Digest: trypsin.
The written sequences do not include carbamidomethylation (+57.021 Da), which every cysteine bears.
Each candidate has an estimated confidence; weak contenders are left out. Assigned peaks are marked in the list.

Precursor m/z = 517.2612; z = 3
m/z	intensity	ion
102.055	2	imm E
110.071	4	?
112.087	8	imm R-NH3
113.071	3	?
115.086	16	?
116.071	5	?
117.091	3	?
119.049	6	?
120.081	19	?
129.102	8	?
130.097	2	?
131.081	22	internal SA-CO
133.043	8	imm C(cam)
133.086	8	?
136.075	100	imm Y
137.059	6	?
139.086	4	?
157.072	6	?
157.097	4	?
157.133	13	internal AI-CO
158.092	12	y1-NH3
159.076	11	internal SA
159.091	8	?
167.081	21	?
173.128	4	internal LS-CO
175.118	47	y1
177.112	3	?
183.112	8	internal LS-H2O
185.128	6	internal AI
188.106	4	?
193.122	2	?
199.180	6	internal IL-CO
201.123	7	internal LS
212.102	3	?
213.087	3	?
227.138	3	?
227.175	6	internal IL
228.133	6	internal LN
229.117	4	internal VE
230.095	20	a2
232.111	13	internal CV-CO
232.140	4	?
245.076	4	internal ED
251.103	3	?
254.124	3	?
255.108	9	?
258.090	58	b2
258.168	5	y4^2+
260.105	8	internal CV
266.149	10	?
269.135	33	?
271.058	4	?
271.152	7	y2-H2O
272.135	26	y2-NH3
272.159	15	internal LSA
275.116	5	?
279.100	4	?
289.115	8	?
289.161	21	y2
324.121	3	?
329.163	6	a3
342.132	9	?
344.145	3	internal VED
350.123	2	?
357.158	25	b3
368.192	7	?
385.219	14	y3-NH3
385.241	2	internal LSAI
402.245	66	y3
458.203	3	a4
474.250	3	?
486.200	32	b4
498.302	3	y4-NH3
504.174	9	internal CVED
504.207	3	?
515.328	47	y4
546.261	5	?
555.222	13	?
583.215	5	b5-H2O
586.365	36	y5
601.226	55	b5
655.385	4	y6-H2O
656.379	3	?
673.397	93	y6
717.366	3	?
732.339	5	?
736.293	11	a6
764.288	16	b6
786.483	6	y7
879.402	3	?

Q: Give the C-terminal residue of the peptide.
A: Arginine [R].

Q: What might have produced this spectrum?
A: PCVEDYLSAILNR (confidence 0.99)

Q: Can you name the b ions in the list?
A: b2, b3, b4, b5 and b6.

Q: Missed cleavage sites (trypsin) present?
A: No missed sites.